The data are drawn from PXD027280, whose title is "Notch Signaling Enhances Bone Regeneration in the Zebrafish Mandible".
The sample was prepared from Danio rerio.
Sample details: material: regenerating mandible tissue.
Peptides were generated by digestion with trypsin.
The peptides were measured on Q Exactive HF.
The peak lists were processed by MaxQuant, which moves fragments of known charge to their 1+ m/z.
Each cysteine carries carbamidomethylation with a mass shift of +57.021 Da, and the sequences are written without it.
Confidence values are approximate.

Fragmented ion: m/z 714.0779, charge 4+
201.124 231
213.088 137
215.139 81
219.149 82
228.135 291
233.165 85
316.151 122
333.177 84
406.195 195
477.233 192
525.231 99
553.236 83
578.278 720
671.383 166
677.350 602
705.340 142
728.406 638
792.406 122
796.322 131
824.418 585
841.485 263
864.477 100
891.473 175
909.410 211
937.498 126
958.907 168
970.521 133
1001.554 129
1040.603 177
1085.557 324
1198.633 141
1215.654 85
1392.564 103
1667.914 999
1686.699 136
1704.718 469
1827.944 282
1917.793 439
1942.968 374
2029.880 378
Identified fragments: 201.124 (int. VT), 213.088 (int. PD), 406.195 (y4), 477.233 (y5), 525.231 (int. PTNPD), 553.236 (b6), 578.278 (y6), 677.350 (y7), 796.322 (b8), 824.418 (y8), 909.410 (b9), 937.498 (y9), 958.907 (b17++), 1392.564 (b12), 1686.699 (b15-H2O), 1704.718 (b15), 2029.880 (b18)
Best match: GHGDSVDQLCWHPTNPDLFVTASGDK
Conf.: 90%
Calculated monoisotopic mass: 2852.2824 Da
Share of listed intensity explained: 46%
Bonds covered: 11 of 25
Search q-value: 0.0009
Protein: THO complex subunit 3 (thoc3, Q6AXK9)
Taxon: Danio rerio
Residues the ladder does not order: G1-V6, D7-Q8, C10-H12, P13-N15, P16-D17, S23-K26